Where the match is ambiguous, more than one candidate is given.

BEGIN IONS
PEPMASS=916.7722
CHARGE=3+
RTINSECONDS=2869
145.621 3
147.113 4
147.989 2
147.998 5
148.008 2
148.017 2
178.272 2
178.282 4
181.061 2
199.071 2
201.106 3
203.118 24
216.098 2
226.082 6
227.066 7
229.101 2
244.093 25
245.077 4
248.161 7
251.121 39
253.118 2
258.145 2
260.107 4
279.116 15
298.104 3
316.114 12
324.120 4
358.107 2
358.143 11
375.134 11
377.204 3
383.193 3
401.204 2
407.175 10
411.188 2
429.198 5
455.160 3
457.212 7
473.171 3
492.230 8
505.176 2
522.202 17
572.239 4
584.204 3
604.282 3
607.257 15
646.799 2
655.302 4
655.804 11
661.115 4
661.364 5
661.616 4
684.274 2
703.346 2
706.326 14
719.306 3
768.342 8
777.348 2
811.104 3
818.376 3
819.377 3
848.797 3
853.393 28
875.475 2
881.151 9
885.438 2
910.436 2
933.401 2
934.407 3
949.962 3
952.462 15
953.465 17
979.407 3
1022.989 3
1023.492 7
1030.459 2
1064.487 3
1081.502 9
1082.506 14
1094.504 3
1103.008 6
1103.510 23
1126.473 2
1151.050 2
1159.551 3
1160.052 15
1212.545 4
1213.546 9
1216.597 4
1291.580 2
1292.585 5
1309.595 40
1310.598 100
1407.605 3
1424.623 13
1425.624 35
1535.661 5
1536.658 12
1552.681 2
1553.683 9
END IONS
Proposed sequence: EDALIC(+57.02)FEEHIRALEKEEEEEK at M+2 - probable, 90%
PTMs: carbamidomethylation on C6
Elemental formula: C117H184N30O44S
Monoisotopic mass: 2745.2803 Da
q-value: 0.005
Stretches of unproven order: E1-D2, F7-E21
Peaks accounted for:
1103.510	y17²⁺ M+1
1160.052	y18²⁺ M+1
316.114	b3
227.066	b2-H2O
1023.492	y16²⁺ M+1
1103.008	y17²⁺
429.198	b4
245.077	b2
147.113	y1
298.104	b3-H2O
1094.504	y17-NH3²⁺
1022.989	y16²⁺
1159.551	y18²⁺
411.188	b4-H2O
401.204	a4
1291.580	b21-H2O²⁺
258.145	y2-H2O

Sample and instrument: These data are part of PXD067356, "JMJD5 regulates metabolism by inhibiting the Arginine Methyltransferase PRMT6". Species in the dataset: Homo sapiens and Mus musculus. Sample conditions: genotype: JMJD5 catalytically dead mutant. Proteolysis: trypsin. Acquisition: HCD on Orbitrap Fusion Lumos.